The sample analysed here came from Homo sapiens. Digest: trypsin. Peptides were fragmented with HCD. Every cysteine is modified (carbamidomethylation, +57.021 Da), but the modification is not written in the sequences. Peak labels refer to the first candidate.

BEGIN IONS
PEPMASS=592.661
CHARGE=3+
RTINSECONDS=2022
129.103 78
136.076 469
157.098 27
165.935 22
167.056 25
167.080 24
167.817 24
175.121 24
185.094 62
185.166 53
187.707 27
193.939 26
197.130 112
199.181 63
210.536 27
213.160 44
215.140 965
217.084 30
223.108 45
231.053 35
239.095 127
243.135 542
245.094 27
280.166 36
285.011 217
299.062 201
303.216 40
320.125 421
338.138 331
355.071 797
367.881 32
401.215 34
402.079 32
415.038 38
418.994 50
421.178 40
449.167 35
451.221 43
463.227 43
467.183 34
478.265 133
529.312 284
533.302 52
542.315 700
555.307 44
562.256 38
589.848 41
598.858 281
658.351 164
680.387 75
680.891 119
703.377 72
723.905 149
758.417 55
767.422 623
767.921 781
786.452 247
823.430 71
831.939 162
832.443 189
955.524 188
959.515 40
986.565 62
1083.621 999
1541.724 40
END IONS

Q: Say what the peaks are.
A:
m/z 303.216: y2
m/z 529.312: y4
m/z 658.351: y5
m/z 786.452: y6
m/z 986.565: y8
m/z 1083.621: y9
m/z 542.315: y9++
m/z 598.858: y10++
m/z 680.387: y11++
m/z 723.905: y12++
m/z 767.422: y13++
m/z 831.939: y14++
m/z 243.135: b2
m/z 129.103: y1-H2O
m/z 589.848: y10-H2O++
m/z 758.417: y13-H2O++
m/z 823.430: y14-NH3++
m/z 562.256: b5-H2O
m/z 215.140: a2
m/z 157.098: int. PS-CO
m/z 185.094: int. PS
m/z 217.084: int. ES
m/z 320.125: int. SSY-H2O
m/z 338.138: int. SSY
m/z 451.221: int. SSYL
m/z 467.183: int. ESSY
m/z 136.076: imm Y
m/z 680.891: y11++ iso1
m/z 767.921: y13++ iso1
m/z 832.443: y14++ iso1

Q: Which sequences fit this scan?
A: LESSYLPSIKEPERK
Probability: 0.99

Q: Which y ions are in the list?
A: y2, y4, y5, y6, y8, y9, y10, y11, y12, y13 and y14.

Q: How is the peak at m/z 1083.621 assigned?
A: The identity of the m/z 1083.621 peak is y9: the last 9 residues (PSIKEPERK), charge 1+.

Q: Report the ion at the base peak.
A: The m/z 1083.621 peak is y9, meaning the last 9 residues (PSIKEPERK), charge 1+.

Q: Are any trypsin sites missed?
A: n = 2; after K10 and R14.